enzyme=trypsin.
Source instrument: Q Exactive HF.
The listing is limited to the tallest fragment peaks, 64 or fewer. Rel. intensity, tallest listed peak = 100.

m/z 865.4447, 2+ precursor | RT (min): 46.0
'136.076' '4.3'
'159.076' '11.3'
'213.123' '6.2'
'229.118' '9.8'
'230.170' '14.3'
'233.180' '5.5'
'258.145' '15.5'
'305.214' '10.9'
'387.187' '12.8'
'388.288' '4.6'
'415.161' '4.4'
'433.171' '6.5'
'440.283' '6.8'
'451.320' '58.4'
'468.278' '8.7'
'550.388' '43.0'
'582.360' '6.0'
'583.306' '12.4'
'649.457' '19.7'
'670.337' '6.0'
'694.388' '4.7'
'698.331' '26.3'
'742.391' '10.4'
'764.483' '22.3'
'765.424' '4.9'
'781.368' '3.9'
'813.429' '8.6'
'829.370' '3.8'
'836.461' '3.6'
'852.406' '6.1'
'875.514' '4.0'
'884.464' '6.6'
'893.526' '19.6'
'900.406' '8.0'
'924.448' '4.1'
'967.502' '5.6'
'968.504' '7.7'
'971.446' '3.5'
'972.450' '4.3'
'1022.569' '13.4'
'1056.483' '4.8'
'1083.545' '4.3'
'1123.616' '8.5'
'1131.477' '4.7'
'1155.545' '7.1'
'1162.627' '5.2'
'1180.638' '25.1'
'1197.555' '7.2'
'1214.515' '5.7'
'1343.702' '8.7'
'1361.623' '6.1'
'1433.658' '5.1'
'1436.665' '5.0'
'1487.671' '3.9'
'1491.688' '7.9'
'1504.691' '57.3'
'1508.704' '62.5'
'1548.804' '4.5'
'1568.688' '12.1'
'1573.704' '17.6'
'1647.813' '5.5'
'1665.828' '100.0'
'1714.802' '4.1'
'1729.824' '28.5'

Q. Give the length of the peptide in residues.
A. 13 residues in total.

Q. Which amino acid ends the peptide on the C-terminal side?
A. Lysine, written K.

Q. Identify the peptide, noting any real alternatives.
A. SAVEYGTEEDVVK(tmtpro) (99%)

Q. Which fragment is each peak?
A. 451.320 (y1); 550.388 (y2); 1180.638 (y8); 764.483 (y4); 649.457 (y3); 893.526 (y5); 258.145 (b3); 1022.569 (y6); 387.187 (b4); 159.076 (b2); 305.214 (intact tag); 1343.702 (y9); 1123.616 (y7); 1162.627 (y8-H2O); 136.076 (imm Y); 875.514 (y5-H2O)

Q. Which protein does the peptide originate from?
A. Neurobeachin (Nbea, A0A8I6AP41), residues 2086 to 2098.

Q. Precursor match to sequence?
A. The expected m/z is 865.4444, making the error +0.3 ppm.

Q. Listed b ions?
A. b2, b3 and b4.

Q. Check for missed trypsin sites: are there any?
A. Count: 0.